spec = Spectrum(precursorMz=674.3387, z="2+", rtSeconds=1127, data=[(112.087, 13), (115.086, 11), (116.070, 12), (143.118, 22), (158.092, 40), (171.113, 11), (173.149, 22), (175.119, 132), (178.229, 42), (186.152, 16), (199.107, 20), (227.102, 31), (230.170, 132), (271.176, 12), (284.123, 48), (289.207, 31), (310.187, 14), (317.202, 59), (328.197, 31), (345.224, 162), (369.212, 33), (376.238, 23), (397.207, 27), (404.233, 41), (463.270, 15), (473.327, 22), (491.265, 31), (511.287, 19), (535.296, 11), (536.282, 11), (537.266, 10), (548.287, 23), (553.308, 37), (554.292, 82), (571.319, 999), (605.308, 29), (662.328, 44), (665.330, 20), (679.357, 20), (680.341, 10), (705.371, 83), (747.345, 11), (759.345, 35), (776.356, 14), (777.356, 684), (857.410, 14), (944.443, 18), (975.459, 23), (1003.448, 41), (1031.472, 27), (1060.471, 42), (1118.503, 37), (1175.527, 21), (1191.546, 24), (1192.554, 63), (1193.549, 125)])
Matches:
1. (tmt)-SSSGGGDPEGLR, confident, 99%
Chemical formula: C51[13C]4H91N16[15N]O22
Monoisotopic mass: 1346.6629 Da
Precursor error: -0.0 ppm
Source protein: Monofunctional C1-tetrahydrofolate synthase, mitochondrial (Mthfd1l, B2GUZ3)
Residues: 36-47
Termini: one end was not made by the enzyme
Order not shown by the fragments: P8-E9
Peak labels:
571.319: y_5
777.356: b_7
345.224: y_3
175.119: y_1
230.170: whole tag
554.292: y_5-NH3
317.202: b_1
284.123: int(PEG)
662.328: b_6
1060.471: b_10
1003.448: b_9
404.233: b_2
158.092: y_1-NH3
553.308: y_5-H2O
759.345: b_7-H2O
328.197: y_3-NH3
491.265: b_3
227.102: int(PE)
289.207: a_1
605.308: b_5
397.207: int(PEGL)
1031.472: y_11
548.287: b_4
975.459: a_9
376.238: a_2
143.118: int(GL-CO)
199.107: int(PE-CO)
665.330: precursor-H2O^2+
944.443: y_10
463.270: a_3
857.410: y_9
112.087: imm. R-NH3
271.176: y_2-NH3
171.113: int(GL)

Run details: The sample material stems from Rattus norvegicus. Proteolysis: trypsin. The measurements used Q Exactive as the mass spectrometer and HCD for fragmentation.